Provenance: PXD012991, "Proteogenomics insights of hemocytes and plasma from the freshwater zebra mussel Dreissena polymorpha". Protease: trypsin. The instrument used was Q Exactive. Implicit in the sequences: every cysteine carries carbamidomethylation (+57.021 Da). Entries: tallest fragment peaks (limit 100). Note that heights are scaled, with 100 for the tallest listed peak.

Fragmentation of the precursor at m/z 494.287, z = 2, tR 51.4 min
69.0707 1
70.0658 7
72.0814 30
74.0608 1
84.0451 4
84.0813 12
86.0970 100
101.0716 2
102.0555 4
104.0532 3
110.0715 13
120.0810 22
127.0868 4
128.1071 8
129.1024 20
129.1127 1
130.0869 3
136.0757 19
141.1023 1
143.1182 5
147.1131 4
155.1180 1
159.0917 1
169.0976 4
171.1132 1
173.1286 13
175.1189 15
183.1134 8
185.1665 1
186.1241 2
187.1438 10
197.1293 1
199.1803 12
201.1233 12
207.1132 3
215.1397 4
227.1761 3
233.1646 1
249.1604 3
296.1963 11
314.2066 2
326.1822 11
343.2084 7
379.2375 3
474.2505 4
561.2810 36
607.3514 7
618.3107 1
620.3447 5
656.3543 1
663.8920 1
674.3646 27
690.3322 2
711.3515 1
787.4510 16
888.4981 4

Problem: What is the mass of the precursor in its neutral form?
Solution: 986.559 Da [(m/z − 1.00728) × 2].

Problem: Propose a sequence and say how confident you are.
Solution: VTIISMPAR
Confidence: firm

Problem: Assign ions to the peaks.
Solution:
- 175.1189: y1 +R
- 343.2084: y3 +PA
- 474.2505: y4 +M
- 561.2810: y5 +S
- 674.3646: y6 +I
- 787.4510: y7 +I
- 888.4981: y8 +T
- 201.1233: b2 +VT
- 314.2066: b3 +I
- 326.1822: y3-NH3
- 656.3543: y6-H2O
- 183.1134: b2-H2O
- 296.1963: b3-H2O
- 173.1286: a2
- 141.1023: int. PA-CO
- 169.0976: int. PA
- 187.1438: int. TI-CO
- 197.1293: int. TI-H2O
- 199.1803: int. II-CO
- 215.1397: int. TI
- 227.1761: int. II
- 70.0658: immonium P
- 72.0814: immonium V
- 74.0608: immonium T
- 86.0970: immonium L/I
- 104.0532: immonium M
- 129.1127: immonium R

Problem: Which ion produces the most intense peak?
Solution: The m/z 86.0970 peak is immonium L/I, meaning the immonium ion of leucine or isoleucine.

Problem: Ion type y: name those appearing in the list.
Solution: y1, y3, y4, y5, y6, y7 and y8.

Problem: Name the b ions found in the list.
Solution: b2 and b3.